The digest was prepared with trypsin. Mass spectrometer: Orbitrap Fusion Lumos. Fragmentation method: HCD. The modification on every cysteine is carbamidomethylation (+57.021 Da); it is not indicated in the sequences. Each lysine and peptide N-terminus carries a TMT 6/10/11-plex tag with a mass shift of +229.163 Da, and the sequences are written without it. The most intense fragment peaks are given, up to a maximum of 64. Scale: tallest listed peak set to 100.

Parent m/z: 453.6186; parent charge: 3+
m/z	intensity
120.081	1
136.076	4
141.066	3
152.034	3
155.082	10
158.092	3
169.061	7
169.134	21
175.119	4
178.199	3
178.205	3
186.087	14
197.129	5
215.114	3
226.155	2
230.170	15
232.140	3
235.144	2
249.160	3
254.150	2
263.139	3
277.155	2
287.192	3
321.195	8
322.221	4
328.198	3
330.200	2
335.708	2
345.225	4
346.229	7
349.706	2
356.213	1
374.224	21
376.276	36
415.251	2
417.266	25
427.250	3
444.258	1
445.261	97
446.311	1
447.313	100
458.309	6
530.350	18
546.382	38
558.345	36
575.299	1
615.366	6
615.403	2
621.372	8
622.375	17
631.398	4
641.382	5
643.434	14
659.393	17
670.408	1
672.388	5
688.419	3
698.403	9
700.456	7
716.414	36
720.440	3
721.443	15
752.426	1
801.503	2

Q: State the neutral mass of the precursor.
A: That works out to 1357.834 Da: (m/z − 1.00728) × 3.

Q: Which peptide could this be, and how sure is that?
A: GSAITGPVAK [very strong, 99%]

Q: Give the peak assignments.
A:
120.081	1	?
136.076	4	?
141.066	3	?
152.034	3	?
155.082	10	int. GP
158.092	3	?
169.061	7	?
169.134	21	int. PV-CO
175.119	4	?
178.199	3	?
178.205	3	?
186.087	14	?
197.129	5	int. PV
215.114	3	?
226.155	2	?
230.170	15	whole tag
232.140	3	?
235.144	2	?
249.160	3	?
254.150	2	int. GPV
263.139	3	?
277.155	2	?
287.192	3	b1
321.195	8	?
322.221	4	y4 2+
328.198	3	?
330.200	2	?
335.708	2	?
345.225	4	?
346.229	7	a2
349.706	2	?
356.213	1	b2-H2O
374.224	21	b2
376.276	36	y1
415.251	2	?
417.266	25	a3
427.250	3	b3-H2O
444.258	1	?
445.261	97	b3
446.311	1	?
447.313	100	y2
458.309	6	?
530.350	18	a4
546.382	38	y3
558.345	36	b4
575.299	1	?
615.366	6	?
615.403	2	?
621.372	8	?
622.375	17	?
631.398	4	a5
641.382	5	b5-H2O
643.434	14	y4
659.393	17	b5
670.408	1	?
672.388	5	?
688.419	3	a6
698.403	9	b6-H2O
700.456	7	y5
716.414	36	b6
720.440	3	?
721.443	15	?
752.426	1	?
801.503	2	y6

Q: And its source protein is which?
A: Large ribosomal subunit protein uL14 (Rpl23, P62830), residues 114 to 123.